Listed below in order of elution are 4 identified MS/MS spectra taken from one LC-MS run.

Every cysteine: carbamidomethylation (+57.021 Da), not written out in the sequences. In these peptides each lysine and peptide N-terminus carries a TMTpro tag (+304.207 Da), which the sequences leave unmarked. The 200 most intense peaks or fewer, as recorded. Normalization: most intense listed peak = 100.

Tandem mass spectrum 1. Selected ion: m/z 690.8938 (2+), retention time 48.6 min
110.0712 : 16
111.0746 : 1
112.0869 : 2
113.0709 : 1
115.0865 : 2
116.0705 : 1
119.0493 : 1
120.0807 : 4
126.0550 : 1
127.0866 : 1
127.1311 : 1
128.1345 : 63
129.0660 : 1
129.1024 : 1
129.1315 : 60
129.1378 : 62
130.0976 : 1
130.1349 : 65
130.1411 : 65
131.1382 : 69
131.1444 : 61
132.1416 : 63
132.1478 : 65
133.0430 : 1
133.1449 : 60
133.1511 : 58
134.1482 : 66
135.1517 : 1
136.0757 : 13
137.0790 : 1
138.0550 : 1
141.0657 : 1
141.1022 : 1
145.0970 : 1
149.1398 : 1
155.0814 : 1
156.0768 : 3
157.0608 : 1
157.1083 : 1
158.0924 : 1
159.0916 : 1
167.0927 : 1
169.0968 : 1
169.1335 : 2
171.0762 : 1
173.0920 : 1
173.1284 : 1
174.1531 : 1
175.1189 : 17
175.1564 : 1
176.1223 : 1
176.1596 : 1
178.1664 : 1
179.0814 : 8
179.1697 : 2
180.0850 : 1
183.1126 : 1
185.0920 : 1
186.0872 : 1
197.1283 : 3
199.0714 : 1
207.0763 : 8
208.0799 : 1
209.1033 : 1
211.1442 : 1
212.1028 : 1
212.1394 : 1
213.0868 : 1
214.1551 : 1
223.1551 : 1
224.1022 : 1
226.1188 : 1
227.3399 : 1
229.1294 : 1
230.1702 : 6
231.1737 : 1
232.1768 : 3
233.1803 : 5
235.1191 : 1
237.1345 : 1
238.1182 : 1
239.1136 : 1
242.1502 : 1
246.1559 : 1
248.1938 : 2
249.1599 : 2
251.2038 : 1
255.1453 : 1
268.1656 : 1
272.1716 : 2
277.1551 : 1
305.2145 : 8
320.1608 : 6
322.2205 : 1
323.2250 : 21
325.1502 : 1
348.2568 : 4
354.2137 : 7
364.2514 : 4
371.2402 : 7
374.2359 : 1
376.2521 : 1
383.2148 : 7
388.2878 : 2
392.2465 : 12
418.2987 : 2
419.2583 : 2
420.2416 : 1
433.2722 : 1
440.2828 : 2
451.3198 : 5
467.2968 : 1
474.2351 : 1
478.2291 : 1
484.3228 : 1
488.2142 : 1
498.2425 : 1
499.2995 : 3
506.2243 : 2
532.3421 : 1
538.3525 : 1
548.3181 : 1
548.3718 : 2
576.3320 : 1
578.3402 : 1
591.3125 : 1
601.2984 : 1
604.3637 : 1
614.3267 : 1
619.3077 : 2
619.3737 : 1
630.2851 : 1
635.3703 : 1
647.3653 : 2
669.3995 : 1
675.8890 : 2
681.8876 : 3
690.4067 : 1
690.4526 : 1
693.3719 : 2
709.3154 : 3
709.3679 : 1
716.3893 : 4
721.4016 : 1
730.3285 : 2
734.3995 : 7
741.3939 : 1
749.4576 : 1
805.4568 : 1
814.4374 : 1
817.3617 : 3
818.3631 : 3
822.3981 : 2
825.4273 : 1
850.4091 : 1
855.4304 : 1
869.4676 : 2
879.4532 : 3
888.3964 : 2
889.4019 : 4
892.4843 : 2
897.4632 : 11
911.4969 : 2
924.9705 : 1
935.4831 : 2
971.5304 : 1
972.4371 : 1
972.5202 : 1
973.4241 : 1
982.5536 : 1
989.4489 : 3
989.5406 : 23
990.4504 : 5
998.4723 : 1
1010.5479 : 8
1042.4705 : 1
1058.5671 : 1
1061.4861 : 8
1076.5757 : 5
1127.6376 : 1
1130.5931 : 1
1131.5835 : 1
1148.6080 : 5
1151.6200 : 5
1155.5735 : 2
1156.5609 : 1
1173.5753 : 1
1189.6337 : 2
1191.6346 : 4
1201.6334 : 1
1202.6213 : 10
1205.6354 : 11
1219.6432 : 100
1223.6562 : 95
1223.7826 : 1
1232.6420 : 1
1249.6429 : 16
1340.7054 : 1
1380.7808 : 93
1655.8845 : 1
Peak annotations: immonium R-17 = 112.0869, reporter = 127.1311, reporter = 128.1345, reporter = 129.1315, reporter = 129.1378, reporter = 130.1349, reporter = 130.1411, reporter = 131.1382, reporter = 131.1444, reporter = 132.1416, reporter = 132.1478, reporter = 133.1449, reporter = 133.1511, reporter = 134.1482, reporter = 135.1517, immonium Y = 136.0757, immonium Y iso1 = 137.0790, y1-18 = 157.1083, y1-17 = 158.0924, y1 = 175.1189, y1 iso1 = 176.1223, cleaved tag = 305.2145, y3-17 = 354.2137, a1 = 364.2514, y3 = 371.2402, b1 = 392.2465, y4-17 = 467.2968, y4 = 484.3228, b3 = 576.3320, a4 = 619.3737, b4 = 647.3653, parent-18(2+) = 681.8876, b5-18 = 716.3893, b5 = 734.3995, y7 = 805.4568, a6 = 869.4676, b6-18 = 879.4532, y8 = 892.4843, b6 = 897.4632, y9-18 = 971.5304, y9-17 = 972.5202, a7 = 982.5536, y9 = 989.5406, b7 = 1010.5479, parent = 1380.7808
Candidates:
- SPSASYIPVR - very high
Modifications: only the fixed ones
Theoretical neutral mass: 1379.7734 Da
Neutral mass: 1379.773 Da

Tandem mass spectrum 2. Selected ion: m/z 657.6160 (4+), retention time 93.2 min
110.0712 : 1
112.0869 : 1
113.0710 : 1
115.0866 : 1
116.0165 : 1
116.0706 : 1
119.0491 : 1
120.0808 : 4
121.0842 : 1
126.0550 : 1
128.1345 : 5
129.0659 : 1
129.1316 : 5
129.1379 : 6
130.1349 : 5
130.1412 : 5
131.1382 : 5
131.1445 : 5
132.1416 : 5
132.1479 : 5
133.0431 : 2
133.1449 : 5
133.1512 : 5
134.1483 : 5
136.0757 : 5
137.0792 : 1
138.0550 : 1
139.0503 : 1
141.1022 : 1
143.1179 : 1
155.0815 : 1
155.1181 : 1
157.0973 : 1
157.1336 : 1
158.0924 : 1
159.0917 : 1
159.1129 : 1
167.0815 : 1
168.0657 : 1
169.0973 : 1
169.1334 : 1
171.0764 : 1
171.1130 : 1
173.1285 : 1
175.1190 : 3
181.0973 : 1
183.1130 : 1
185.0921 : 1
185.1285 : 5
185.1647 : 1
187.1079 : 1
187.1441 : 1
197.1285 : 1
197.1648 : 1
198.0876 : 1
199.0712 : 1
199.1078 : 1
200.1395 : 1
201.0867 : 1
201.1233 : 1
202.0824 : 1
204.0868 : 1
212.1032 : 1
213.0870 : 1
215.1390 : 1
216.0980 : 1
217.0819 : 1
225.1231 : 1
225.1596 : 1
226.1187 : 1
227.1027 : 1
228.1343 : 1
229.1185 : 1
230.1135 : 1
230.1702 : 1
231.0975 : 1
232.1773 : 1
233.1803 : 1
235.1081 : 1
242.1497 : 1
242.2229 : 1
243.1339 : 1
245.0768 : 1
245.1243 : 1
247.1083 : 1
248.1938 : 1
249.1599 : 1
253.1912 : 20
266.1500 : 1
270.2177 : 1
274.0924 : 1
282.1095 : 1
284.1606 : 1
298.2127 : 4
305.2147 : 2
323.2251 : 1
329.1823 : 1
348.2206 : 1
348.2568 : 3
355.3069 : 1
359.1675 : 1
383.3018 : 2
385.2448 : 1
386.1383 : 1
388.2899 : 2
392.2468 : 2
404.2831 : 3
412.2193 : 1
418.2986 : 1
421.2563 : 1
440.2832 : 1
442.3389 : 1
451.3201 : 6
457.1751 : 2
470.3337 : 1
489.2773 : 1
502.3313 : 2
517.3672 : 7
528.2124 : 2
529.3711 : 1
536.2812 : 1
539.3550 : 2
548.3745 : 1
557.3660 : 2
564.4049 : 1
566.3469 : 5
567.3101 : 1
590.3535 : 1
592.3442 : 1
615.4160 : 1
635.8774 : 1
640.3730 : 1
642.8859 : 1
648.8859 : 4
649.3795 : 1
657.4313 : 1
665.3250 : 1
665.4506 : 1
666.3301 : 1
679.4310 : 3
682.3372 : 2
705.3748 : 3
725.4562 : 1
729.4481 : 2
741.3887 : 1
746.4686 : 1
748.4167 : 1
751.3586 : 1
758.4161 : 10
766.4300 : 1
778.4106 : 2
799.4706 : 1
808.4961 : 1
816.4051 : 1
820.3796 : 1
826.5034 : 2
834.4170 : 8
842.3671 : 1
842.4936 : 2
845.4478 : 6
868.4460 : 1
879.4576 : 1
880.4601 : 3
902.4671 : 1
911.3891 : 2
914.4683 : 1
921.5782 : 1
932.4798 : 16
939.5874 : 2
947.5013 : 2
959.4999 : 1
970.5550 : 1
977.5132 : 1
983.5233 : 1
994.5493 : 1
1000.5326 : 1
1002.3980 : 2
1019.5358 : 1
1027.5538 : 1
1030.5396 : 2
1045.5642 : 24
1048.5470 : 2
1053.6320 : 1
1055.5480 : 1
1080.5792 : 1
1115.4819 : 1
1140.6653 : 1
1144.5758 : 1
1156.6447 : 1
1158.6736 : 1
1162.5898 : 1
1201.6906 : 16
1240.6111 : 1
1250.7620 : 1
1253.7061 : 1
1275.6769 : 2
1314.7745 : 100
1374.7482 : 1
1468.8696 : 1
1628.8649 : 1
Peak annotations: reporter = 128.1345, reporter = 129.1316, reporter = 129.1379, reporter = 130.1349, reporter = 130.1412, reporter = 131.1382, reporter = 131.1445, reporter = 132.1416, reporter = 132.1479, reporter = 133.1449, reporter = 133.1512, reporter = 134.1483, immonium Y = 136.0757, immonium Y iso1 = 137.0792, cleaved tag = 305.2147, b1 = 392.2468, y1 = 451.3201, y2 = 566.3469, y3 = 679.4310, b4 = 705.3748, b5-18 = 816.4051, b5 = 834.4170, y4 = 842.4936, b6 = 947.5013, y5 = 970.5550, b7-18 = 1030.5396, b7 = 1048.5470, b8-18 = 1144.5758, y7 = 1156.6447, b8 = 1162.5898, y8 = 1253.7061, b9 = 1275.6769, b10 = 1374.7482
Candidates:
- SPTDEITNLVPSVQYLDK - high
Modifications: only the fixed ones
Theoretical neutral mass: 2626.4351 Da
Neutral mass: 2626.435 Da
Probable second peptide in the scan: VIPDCSLTLEDFVR [z=3] - y1 = 175.1190, y3 = 421.2563, b2 = 517.3672, y4 = 536.2812, y5 = 665.3250, b4 = 729.4481, y6 = 778.4106, y7 = 879.4576

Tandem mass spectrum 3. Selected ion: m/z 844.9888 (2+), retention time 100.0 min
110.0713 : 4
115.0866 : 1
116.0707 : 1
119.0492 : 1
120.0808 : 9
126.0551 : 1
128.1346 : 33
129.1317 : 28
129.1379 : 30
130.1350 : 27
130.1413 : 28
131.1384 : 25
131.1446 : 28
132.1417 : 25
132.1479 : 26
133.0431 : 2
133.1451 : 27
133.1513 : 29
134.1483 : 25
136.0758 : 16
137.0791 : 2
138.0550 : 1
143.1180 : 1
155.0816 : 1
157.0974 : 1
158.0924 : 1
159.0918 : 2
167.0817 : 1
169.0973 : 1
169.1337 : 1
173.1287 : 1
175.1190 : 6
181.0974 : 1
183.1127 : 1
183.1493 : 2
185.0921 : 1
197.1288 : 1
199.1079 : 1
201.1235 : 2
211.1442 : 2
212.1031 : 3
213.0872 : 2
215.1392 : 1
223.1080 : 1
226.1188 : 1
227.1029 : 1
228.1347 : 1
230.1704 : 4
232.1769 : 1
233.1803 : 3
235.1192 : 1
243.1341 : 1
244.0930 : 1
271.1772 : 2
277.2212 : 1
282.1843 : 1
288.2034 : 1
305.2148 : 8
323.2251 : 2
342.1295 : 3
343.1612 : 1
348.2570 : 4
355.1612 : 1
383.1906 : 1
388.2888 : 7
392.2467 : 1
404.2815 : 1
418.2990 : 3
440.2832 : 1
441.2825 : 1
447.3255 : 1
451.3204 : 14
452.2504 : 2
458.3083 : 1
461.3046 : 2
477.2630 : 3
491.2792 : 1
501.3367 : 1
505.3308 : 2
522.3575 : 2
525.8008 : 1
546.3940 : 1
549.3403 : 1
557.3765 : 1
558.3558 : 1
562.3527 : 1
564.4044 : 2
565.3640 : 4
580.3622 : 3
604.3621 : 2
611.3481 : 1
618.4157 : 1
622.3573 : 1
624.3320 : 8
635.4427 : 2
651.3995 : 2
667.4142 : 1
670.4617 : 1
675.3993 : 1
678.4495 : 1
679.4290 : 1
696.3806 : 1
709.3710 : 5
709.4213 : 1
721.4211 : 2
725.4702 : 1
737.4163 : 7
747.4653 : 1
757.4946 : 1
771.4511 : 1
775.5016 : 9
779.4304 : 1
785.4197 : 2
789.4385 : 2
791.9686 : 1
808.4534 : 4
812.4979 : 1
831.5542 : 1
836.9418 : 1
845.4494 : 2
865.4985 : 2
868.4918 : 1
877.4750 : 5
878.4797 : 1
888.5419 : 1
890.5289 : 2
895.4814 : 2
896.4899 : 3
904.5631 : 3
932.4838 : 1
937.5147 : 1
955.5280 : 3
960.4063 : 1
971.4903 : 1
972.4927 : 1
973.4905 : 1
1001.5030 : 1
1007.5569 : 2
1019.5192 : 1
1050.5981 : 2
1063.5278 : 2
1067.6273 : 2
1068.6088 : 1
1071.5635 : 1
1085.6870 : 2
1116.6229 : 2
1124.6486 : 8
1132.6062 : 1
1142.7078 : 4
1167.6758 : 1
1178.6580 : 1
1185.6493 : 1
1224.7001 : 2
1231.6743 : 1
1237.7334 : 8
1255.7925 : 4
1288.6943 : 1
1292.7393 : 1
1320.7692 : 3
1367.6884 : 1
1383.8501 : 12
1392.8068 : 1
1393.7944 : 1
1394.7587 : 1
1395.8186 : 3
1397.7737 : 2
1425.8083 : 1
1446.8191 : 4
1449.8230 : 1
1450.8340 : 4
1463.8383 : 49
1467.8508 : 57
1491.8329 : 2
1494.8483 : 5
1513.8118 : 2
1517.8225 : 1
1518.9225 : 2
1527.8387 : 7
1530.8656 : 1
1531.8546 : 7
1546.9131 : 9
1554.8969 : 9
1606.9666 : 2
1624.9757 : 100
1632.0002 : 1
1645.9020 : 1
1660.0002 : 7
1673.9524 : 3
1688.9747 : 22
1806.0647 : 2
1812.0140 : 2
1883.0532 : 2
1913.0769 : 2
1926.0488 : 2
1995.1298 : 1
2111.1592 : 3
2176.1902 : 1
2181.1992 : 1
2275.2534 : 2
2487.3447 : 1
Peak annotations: immonium F = 120.0808, reporter = 128.1346, reporter = 129.1317, reporter = 129.1379, reporter = 130.1350, reporter = 130.1413, reporter = 131.1384, reporter = 131.1446, reporter = 132.1417, reporter = 132.1479, reporter = 133.1451, reporter = 133.1513, reporter = 134.1483, immonium Y = 136.0758, immonium Y iso1 = 137.0791, y1-17 = 158.0924, y1 = 175.1190, y2-17 = 271.1772, y2 = 288.2034, cleaved tag = 305.2148, y4-17 = 441.2825, b1 = 452.2504, y4 = 458.3083, b2-64 = 501.3367, y9-17(2+) = 525.8008, y5 = 557.3765, b3-64 = 558.3558, b3 = 622.3573, y6 = 670.4617, b4-64 = 721.4211, y7 = 757.4946, b4 = 785.4197, b5-64 = 868.4918, y8 = 904.5631, b5 = 932.4838, b6-64 = 955.5280, b6-18 = 1001.5030, b6 = 1019.5192, y9-17 = 1050.5981, y9 = 1067.6273, b7-64 = 1068.6088, y10 = 1124.6486, b7 = 1132.6062, b8-64 = 1167.6758, b9-64 = 1224.7001, b8 = 1231.6743, y11 = 1237.7334, b9 = 1288.6943, parent = 1688.9747
Candidates:
- M[Oxidation]LGYFSLVGLLR - high
Modifications: oxidation on M1
Theoretical neutral mass: 1687.9656 Da
Neutral mass: 1687.963 Da

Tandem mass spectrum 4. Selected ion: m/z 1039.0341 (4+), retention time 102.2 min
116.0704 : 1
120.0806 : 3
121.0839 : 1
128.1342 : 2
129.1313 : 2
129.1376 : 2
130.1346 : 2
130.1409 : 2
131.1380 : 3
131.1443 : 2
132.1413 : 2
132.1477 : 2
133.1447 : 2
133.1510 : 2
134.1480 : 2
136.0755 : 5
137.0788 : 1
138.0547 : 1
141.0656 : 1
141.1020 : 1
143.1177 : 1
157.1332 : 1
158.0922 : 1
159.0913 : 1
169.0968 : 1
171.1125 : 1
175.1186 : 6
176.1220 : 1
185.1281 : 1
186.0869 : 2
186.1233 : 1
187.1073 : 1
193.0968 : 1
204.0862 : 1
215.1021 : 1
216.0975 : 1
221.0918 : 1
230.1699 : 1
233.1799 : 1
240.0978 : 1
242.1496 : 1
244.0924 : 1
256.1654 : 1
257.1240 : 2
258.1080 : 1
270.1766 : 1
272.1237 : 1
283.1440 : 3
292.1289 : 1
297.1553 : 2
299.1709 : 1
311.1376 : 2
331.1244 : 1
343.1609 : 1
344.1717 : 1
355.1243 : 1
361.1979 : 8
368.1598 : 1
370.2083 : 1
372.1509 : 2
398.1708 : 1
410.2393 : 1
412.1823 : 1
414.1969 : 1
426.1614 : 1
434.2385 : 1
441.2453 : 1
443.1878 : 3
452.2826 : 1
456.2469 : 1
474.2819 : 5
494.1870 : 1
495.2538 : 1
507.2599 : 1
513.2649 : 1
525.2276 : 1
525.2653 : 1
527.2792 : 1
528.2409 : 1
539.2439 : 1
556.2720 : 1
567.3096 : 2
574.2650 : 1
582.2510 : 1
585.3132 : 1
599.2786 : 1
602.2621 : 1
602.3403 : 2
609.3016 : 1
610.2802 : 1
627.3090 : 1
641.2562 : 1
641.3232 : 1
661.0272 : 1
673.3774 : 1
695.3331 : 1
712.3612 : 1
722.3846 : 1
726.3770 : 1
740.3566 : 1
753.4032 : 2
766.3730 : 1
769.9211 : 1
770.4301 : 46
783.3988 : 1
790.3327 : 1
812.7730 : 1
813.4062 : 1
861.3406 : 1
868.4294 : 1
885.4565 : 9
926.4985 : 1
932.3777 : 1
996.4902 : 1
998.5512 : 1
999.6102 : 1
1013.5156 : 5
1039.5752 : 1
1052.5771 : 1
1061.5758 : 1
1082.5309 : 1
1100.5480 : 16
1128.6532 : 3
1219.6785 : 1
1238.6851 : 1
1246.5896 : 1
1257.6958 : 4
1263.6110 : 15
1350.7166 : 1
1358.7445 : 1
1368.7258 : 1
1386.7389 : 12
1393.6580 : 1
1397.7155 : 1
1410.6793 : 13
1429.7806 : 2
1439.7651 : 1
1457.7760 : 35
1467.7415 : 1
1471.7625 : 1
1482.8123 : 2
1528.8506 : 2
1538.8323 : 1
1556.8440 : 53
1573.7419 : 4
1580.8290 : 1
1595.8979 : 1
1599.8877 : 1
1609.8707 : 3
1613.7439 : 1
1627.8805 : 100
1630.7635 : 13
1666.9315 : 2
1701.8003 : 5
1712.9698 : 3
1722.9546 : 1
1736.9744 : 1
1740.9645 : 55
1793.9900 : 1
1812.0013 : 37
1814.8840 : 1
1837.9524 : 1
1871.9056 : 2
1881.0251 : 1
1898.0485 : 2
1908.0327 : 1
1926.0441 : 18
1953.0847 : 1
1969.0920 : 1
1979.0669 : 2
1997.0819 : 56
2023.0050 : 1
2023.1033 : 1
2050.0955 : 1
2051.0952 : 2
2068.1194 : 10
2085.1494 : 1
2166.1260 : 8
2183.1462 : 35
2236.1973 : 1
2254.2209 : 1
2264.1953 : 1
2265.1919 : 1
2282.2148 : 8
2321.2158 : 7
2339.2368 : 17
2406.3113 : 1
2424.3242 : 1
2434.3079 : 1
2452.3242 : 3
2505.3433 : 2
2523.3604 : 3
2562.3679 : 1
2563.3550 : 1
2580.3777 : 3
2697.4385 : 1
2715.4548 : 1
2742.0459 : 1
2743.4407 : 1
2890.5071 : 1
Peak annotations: immonium F = 120.0806, immonium F iso1 = 121.0839, reporter = 128.1342, reporter = 129.1313, reporter = 129.1376, reporter = 130.1346, reporter = 130.1409, reporter = 131.1380, reporter = 131.1443, reporter = 132.1413, reporter = 132.1477, reporter = 133.1447, reporter = 133.1510, reporter = 134.1480, immonium Y = 136.0755, immonium Y iso1 = 137.0788, internal PA-28 = 141.1020, internal AV-28 = 143.1177, internal AI-28 = 157.1332, y1-17 = 158.0922, immonium W = 159.0913, internal PA = 169.0968, internal AV = 171.1125, y1 = 175.1186, y1 iso1 = 176.1220, internal AI = 185.1281, internal AN = 186.0869, internal DV-28 = 187.1073, internal GY-28 = 193.0968, internal DV = 215.1021, internal SQ = 216.0975, internal GY = 221.0918, internal QI = 242.1496, internal QD = 244.0924, internal AIA = 256.1654, internal ANA = 257.1240, internal AAD = 258.1080, internal DVG = 272.1237, internal YF-28 = 283.1440, internal AGY = 292.1289, internal PAQ = 297.1553, internal IAN = 299.1709, internal YF = 311.1376, internal SQD = 331.1244, internal ADVG = 343.1609, y2-17 = 344.1717, y2 = 361.1979, internal GYF = 368.1598, internal AIAN = 370.2083, internal NAAD = 372.1509, internal FYS = 398.1708, internal PAQI = 410.2393, internal QDPA = 412.1823, b1 = 452.2826, y3 = 474.2819, internal YSQD = 494.1870, y8(2+) = 507.2599, b2 = 567.3096, y4-17 = 585.3132, y4 = 602.3403, y5 = 673.3774, y6-17 = 753.4032, b8-18(2+) = 769.9211, y6 = 770.4301, y7-17 = 868.4294, y7 = 885.4565, y8-17 = 996.4902, b3 = 999.6102, y8 = 1013.5156, y9-18 = 1082.5309, y9 = 1100.5480, b4 = 1128.6532, y10-17 = 1246.5896, b5 = 1257.6958, y10 = 1263.6110, a6 = 1358.7445, b6-18 = 1368.7258, b6 = 1386.7389, y11-17 = 1393.6580, y11 = 1410.6793, a7 = 1429.7806, b7-18 = 1439.7651, b7 = 1457.7760, a8 = 1528.8506, b8-18 = 1538.8323, b8 = 1556.8440, y12 = 1573.7419, a9 = 1599.8877, b9-18 = 1609.8707, y13-17 = 1613.7439, b9 = 1627.8805, y13 = 1630.7635, y14 = 1701.8003, a10 = 1712.9698, b10-18 = 1722.9546, b10 = 1740.9645, b11-18 = 1793.9900, b11 = 1812.0013, y15 = 1814.8840, y16 = 1871.9056, a12 = 1898.0485, b12-18 = 1908.0327, b12 = 1926.0441, a13 = 1969.0920, b13-18 = 1979.0669, b13 = 1997.0819, b14-18 = 2050.0955, b14-18 iso1 = 2051.0952, b14 = 2068.1194, b15-17 = 2166.1260, b15 = 2183.1462, a16 = 2254.2209, b16-18 = 2264.1953, b16-18 iso1 = 2265.1919, b16 = 2282.2148, b17-18 = 2321.2158, b17 = 2339.2368, a18 = 2424.3242, b18-18 = 2434.3079, b18 = 2452.3242, b19-18 = 2505.3433, b19 = 2523.3604, b20-18 = 2562.3679, b20-18 iso1 = 2563.3550, b20 = 2580.3777, a21 = 2715.4548, b21 = 2743.4407, b22 = 2890.5071
Candidates:
- FDKEEEAVAIANAADVGLAGYFYSQDPAQIWR - very high
Modifications: only the fixed ones
Theoretical neutral mass: 4152.1090 Da
Neutral mass: 4152.107 Da

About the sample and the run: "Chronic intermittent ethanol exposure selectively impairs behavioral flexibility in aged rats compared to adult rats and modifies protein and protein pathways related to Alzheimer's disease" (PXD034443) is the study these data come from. Sample species: Rattus norvegicus. Sample conditions: material: hippocampus; time: aged (70 weeks old at start); tmt mix: ethanol gavage and water gavage rats; fraction: 3. The protease used was trypsin. Which instrument? Q Exactive HF.